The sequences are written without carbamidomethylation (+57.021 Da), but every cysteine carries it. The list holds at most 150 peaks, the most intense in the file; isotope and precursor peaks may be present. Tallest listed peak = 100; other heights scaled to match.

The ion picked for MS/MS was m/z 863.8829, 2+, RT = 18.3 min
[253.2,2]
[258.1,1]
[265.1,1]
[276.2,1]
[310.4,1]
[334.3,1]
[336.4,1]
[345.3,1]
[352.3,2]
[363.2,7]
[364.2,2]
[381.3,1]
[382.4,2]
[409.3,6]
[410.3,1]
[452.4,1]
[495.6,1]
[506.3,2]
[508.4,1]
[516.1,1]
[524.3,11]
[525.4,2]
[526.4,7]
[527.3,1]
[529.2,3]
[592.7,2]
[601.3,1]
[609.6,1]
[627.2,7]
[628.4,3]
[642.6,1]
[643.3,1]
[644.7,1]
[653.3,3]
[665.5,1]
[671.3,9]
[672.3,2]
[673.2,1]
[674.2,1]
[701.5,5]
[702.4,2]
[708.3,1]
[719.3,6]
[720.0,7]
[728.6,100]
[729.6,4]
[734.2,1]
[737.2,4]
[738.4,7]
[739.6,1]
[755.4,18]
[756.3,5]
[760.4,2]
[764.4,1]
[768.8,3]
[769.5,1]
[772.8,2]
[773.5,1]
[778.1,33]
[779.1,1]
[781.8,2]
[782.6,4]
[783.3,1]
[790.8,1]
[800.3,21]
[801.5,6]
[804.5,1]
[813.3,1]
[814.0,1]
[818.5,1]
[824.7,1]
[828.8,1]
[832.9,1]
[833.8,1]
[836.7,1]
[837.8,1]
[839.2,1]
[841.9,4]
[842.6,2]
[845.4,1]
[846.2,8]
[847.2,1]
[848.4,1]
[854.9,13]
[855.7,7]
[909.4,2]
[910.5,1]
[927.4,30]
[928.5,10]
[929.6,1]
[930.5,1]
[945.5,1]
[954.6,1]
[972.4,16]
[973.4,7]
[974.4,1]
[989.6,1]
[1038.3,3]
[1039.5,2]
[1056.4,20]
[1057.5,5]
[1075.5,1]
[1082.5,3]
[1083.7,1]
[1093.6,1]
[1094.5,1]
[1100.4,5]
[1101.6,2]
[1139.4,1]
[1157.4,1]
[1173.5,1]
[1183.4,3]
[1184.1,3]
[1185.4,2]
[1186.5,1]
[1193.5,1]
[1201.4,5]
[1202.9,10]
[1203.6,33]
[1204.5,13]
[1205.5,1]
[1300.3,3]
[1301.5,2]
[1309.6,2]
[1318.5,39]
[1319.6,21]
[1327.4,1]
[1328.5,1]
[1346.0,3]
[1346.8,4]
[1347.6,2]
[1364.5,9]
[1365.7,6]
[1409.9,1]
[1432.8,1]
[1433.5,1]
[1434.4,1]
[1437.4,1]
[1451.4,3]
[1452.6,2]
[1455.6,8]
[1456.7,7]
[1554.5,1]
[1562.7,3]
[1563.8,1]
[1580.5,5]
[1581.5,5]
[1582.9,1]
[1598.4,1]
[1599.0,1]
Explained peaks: 363.2 y3+ +SEK, 526.4 y4+ +Y, 627.2 y5+ +T, 755.4 y6+ +Q, 927.4 y8+ +GD, 1056.4 y9+ +E, 1203.6 y10+ +F, 1318.5 y11+ +D, 1455.6 y12+ +H, 728.6 y12++, 778.1 y13++ +V, 409.3 b4+, 524.3 b5+ +D, 671.3 b6+ +F, 800.3 b7+ +E, 972.4 b9+ +GD, 1100.4 b10+ +Q, 1201.4 b11+ +T, 1364.5 b12+ +Y, 738.4 y6-NH3+, 506.3 b5-H2O+, 653.3 b6-H2O+, 1082.5 b10-H2O+, 1183.4 b11-H2O+, 1562.7 b14-H2O+, 854.9 parent-H2O++, 364.2 y3+ 13C, 410.3 b4+ 13C, 525.4 b5+ 13C, 527.3 y4+ 13C, 628.4 y5+ 13C, 672.3 b6+ 13C, 739.6 y6-NH3+ 13C, 756.3 y6+ 13C, 801.5 b7+ 13C, 928.5 y8+ 13C, 973.4 b9+ 13C, 1057.5 y9+ 13C, 1083.7 b10-H2O+ 13C, 1101.6 b10+ 13C, 1204.5 y10+ 13C, 1319.6 y11+ 13C, 1456.7 y12+ 13C, 1563.8 b14-H2O+ 13C
Match: TAVHDFEGDQTYSEK
Probability correct: 0.99
Formula: C74H107N19O29 | Precursor error: +1.8 ppm | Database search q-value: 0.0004 | Source protein: Putative cysteine protease YraA (yraA, A0A136WDE8) | Taxon: Anaerotignum neopropionicum | Observed mass: 1725.751 Da | Stretches of unproven order: T1-A2, G8-D9, S13-K15

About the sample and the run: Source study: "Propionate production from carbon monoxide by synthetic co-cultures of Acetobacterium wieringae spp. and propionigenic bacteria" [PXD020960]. Species in the dataset: Acetobacterium wieringae and Anaerotignum neopropionicum DSM 3847. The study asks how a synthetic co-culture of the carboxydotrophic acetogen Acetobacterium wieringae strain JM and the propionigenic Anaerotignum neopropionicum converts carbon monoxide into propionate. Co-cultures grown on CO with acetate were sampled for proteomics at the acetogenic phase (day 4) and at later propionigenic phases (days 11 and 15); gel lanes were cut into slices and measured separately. Sample conditions: strain: Acetobacterium wieringae strain JM + Anaerotignum neopropionicum DSM 3847; material: cell pellet; treatment: carbon monoxide with 20 mM acetate; medium: basal medium with 1 mM formate, 0.1 g/L yeast extract, 20 mM acetate, CO/N2/CO2 (50:30:20) headspace; time: day 15; extract: SDS lysate, in-gel trypsin digest; fraction: gel slice 2. Enzyme: trypsin. Acquired on LTQ Orbitrap with CID. Fragments were measured at unit resolution, so match them within 0.5 m/z.